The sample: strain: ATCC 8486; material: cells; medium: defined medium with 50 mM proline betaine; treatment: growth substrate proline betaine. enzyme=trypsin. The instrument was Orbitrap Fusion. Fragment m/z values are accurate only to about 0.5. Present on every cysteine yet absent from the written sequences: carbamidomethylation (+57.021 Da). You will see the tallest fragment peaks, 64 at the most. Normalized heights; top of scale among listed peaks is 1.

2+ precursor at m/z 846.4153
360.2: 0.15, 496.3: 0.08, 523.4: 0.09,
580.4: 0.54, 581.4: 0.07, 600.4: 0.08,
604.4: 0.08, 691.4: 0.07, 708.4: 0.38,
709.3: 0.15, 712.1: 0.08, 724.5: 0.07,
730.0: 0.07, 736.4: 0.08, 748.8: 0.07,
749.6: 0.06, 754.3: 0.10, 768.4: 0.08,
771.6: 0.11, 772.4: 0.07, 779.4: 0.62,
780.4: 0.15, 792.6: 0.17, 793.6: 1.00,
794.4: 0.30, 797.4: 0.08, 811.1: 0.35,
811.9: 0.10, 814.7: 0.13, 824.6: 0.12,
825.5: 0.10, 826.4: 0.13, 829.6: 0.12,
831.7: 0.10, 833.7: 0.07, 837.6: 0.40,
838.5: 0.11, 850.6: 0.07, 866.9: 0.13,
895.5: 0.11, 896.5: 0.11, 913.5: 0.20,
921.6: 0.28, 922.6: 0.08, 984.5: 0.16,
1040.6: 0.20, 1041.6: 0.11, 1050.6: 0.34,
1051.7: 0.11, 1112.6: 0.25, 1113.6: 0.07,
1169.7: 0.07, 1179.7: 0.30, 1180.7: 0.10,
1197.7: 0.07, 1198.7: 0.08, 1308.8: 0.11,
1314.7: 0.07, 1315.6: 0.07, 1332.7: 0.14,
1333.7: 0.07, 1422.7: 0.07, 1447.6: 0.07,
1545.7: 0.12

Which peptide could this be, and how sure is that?
VGLNEEEAAAQGYNVK, 99%

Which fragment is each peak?
360.2 -> y3, 496.3 -> b5-NH3, 523.4 -> y4, 580.4 -> y5, 581.4 -> y5+i, 691.4 -> y6-NH3, 708.4 -> y6, 709.3 -> y6+i, 712.1 -> y13^2, 754.3 -> b7-NH3, 768.4 -> y14^2, 771.6 -> b7, 772.4 -> b7+i, 779.4 -> y7, 780.4 -> y7+i, 837.6 -> precursor-H2O^2, 850.6 -> y8, 895.5 -> b9-H2O, 896.5 -> b9-NH3, 913.5 -> b9, 921.6 -> y9, 922.6 -> y9+i, 984.5 -> b10, 1050.6 -> y10, 1051.7 -> y10+i, 1112.6 -> b11, 1113.6 -> b11+i, 1169.7 -> b12, 1179.7 -> y11, 1180.7 -> y11+i, 1308.8 -> y12, 1314.7 -> b13-H2O, 1332.7 -> b13, 1333.7 -> b13+i, 1422.7 -> y13, 1545.7 -> b15

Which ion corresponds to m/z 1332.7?
Peak at m/z 1332.7, assigned b13: the first 13 residues (VGLNEEEAAAQGY), charge 1+.

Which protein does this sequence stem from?
Pyridine nucleotide-disulfide oxidoreductase (B2M23_07650, A0AAC9QTB7), residues 356 to 371 (other genes whose proteins hold it: 1).

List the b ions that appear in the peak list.
b7, b9, b10, b11, b12, b13 and b15.